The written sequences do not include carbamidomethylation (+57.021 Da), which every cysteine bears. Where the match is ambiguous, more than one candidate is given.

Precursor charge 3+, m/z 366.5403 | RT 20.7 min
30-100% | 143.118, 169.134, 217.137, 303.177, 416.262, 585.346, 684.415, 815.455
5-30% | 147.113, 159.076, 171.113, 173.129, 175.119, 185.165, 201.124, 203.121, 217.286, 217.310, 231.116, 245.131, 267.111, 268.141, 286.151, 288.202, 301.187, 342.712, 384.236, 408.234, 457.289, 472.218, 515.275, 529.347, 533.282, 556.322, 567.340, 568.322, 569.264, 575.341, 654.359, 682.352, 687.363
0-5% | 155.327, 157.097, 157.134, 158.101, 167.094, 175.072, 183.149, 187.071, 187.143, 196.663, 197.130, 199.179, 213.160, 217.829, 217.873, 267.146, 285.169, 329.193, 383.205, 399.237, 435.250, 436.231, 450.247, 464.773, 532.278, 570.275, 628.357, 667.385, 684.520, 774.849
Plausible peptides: {"DAREPIIGAR": "confident"}
Modified residues: none
Mass error: +0.1 ppm
Explained intensity: 19%
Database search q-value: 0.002
Source protein: Chitinase domain-containing protein 1 (CHID1, Q5EAB4)
Fragment annotation: 416.262 is y4 | 303.177 is y3 | 175.119 is y1 | 682.352 is b6 | 569.264 is b5 | 472.218 is b4 | 654.359 is a6 | 529.347 is y5 | 286.151 is y3-NH3 | 159.076 is a2 | 399.237 is y4-NH3 | 285.169 is y3-H2O | 187.071 is b2

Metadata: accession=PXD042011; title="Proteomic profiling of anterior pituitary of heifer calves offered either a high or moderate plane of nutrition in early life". Organism: Bos taurus. Sample conditions: material: anterior pituitary; treatment: high plane of nutrition; time: 21 weeks of age. Proteins were cut into peptides with trypsin. Instrument used: Q Exactive HF. Fragmentation used: HCD.